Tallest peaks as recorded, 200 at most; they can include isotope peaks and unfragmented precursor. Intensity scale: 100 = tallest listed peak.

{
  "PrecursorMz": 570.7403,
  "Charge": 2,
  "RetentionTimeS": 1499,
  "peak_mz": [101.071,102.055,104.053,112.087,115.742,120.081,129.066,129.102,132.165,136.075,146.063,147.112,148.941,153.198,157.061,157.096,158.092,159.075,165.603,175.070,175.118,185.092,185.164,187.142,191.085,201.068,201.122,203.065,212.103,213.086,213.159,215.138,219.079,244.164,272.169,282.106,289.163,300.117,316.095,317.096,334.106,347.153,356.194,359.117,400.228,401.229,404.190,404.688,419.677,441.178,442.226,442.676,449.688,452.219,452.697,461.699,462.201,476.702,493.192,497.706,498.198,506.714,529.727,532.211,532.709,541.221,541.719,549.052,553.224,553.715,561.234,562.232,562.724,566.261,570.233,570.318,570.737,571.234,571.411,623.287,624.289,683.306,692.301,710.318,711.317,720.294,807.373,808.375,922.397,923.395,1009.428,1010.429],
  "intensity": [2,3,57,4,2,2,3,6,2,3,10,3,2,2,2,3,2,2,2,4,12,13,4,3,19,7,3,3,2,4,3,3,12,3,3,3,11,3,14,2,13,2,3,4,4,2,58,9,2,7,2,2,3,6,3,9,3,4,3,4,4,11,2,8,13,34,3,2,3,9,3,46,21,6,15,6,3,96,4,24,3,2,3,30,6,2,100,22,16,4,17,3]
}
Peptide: MSDPSGNYGGR
Reliability: almost certain
Modified residues: none
Bond coverage: 9 of 10
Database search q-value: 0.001
Taxon: Marchantia polymorpha
Precursor neutral mass: 1139.466 Da
Specificity: one end was not made by the enzyme
Assignments:
| m/z | ion |
|---|---|
| 175.118 | y1 |
| 289.163 | y3 |
| 452.219 | y4 |
| 566.261 | y5 |
| 623.287 | y6 |
| 710.318 | y7 |
| 807.373 | y8 |
| 404.190 | y8++ |
| 922.397 | y9 |
| 461.699 | y9++ |
| 1009.428 | y10 |
| 219.079 | b2 |
| 334.106 | b3 |
| 158.092 | y1-NH3 |
| 692.301 | y7-H2O |
| 347.153 | y7-NH3++ |
| 452.697 | y9-H2O++ |
| 201.068 | b2-H2O |
| 316.095 | b3-H2O |
| 191.085 | a2 |
| 562.232 | precursor-NH3++ |
| 570.737 | precursor++ |
| 157.096 | int. PS-CO |
| 175.070 | int. SD-CO |
| 185.092 | int. PS |
| 203.065 | int. SD |
| 213.086 | int. DP |
| 282.106 | int. SDP-H2O |
| 300.117 | int. SDP |
| 104.053 | M immonium |
| 112.087 | R-NH3 immonium |
| 136.075 | Y immonium |
| 317.096 | b3-H2O iso1 |
| 404.688 | y8++ iso1 |
| 462.201 | y9++ iso1 |
| 624.289 | y6 iso1 |
| 711.317 | y7 iso1 |
| 808.375 | y8 iso1 |
| 923.395 | y9 iso1 |
| 1010.429 | y10 iso1 |

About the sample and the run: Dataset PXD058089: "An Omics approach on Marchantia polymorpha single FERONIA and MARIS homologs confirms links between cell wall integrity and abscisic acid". Organism: Marchantia polymorpha. enzyme=trypsin. How were the spectra acquired? On Q Exactive Plus, using HCD.